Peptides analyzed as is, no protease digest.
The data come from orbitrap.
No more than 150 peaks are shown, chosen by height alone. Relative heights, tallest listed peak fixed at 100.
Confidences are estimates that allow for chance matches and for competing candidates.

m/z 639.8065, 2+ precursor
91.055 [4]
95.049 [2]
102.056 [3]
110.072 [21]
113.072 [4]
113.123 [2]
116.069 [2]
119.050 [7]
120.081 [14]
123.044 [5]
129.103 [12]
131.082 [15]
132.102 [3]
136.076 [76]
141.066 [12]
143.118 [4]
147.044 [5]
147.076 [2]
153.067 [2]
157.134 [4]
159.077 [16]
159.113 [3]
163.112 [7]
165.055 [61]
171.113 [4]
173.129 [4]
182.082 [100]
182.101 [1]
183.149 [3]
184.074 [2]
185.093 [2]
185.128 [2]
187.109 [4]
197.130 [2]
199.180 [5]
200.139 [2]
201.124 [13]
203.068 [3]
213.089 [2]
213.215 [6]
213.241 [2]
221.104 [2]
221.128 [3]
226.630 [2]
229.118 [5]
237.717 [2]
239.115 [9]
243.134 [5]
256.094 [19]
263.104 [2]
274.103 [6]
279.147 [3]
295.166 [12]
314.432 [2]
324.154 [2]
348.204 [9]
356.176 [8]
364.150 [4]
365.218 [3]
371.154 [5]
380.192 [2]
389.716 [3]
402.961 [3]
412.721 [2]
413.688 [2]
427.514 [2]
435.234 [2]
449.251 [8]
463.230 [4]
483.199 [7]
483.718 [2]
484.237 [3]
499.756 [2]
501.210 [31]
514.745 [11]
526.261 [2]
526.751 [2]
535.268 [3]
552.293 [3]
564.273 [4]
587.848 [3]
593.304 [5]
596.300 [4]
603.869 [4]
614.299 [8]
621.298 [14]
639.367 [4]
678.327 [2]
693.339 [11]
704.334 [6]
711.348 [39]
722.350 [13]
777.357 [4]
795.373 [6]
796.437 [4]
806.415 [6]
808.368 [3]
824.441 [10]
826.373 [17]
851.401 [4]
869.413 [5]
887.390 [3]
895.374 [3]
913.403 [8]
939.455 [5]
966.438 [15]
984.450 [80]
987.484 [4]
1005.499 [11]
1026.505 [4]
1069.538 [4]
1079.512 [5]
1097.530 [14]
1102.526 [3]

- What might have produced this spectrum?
  ASDPIHTFDLY [0.99]

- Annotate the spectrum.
  182.08 [y1], 984.45 [b9], 136.08 [Imm-Y], 711.35 [internal PIHTFD], 501.21 [internal HTFD], 110.07 [Imm-H], 256.09 [b3-18], 159.08 [b2], 966.44 [b9-18], 131.08 [a2], 621.30 [b6], 120.08 [Imm-F], 1097.53 [b10], 722.35 [b7], 201.12 [internal DL-28], 295.17 [y2], 141.07 [b2-18], 1005.50 [y8], 348.20 [internal PIH], 239.12 [internal HT], 449.25 [internal PIHT], 274.10 [b3], 704.33 [b7-18], 795.37 [y6], 593.30 [a6], 371.15 [b4], 229.12 [internal DL], 869.41 [b8], 1079.51 [b10-18], 364.15 [internal TFD], 1069.54 [a10], 851.40 [b8-18], 777.36 [y6-18], 463.23 [internal DPIH], 987.48 [y8-18], 1102.53 [y9-18], 203.07 [internal SD], 484.24 [b5], 213.09 [internal DP], 221.10 [internal HT-18], 483.72 [b9-18(2+)], 185.09 [internal DP-28], 263.10 [internal FD]

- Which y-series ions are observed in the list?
  y1, y2, y6 and y8.

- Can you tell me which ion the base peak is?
  m/z 182.082 = y1; the last residue (Y), charge 1+.